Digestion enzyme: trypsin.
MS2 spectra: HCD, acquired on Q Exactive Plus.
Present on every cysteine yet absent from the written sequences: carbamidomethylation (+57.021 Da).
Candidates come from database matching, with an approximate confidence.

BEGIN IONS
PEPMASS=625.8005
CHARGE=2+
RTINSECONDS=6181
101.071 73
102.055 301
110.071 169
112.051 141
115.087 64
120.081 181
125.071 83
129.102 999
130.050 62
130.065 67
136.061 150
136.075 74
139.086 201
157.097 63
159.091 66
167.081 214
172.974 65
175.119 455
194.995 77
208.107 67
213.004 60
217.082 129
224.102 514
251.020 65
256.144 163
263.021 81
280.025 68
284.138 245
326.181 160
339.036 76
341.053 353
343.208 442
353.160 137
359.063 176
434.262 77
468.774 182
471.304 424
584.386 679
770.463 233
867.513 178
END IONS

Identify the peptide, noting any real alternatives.
TDS(+79.97)PWIKPAR, probability 99%

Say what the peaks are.
159.09 -> W immonium, 175.12 -> y1, 217.08 -> b2, 326.18 -> y3-NH3, 343.21 -> y3, 434.26 -> y7^2, 468.77 -> y8-H3PO4^2, 471.30 -> y4, 584.39 -> y5, 770.46 -> y6, 867.51 -> y7

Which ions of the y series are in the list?
y1, y3, y4, y5, y6 and y7.

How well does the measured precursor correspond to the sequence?
The deviation from the calculated m/z of 625.8001 is +0.6 ppm.

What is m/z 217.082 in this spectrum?
m/z 217.082, ion b2, the first 2 residues (TD), charge 1+.